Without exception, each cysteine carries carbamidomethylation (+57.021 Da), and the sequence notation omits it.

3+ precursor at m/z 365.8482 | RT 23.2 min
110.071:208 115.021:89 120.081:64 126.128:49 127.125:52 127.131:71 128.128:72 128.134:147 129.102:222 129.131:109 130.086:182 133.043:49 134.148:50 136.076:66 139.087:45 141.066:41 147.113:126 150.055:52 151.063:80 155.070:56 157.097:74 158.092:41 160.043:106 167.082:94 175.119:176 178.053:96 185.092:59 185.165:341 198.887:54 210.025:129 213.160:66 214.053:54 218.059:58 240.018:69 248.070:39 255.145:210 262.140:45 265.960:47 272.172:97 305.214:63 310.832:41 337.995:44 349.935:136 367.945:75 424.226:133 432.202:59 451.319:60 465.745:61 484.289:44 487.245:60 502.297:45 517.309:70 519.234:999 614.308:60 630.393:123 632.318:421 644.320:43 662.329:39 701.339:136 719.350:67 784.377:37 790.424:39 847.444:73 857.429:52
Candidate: TM(+15.99)GCIRVDK [0.90]
Mods: oxidation on M2
Molecular formula: C43H78N14O15S2
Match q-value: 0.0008
Measured neutral mass: 1094.523 Da
Annotated peaks: 129.102 is y1-H2O; 130.086 is y1-NH3; 133.043 is imm(C(cam)); 147.113 is y1; 185.092 is b2-CH4SO; 262.140 is y2; 424.226 is y7 2+; 517.309 is y4; 630.393 is y5; 790.424 is y6; 847.444 is y7

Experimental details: The study's record names Acyrthosiphon pisum and Mus musculus. Sample details: material: tissue membrane protein fraction (pooled TMT mix of six tissues); tmt channels: kidney, heart, brain, liver, brown adipose tissue, white adipose tissue (2 replicates each), tissue mixture; extract: SDC-ACE enriched de-palmitoylated peptides; method: TMTpro labelling, high pH RP fractionation, Orbitrap Exploris 480, HCD; fraction: high pH fraction 03. The digesting enzyme was trypsin. Fragmentation: HCD.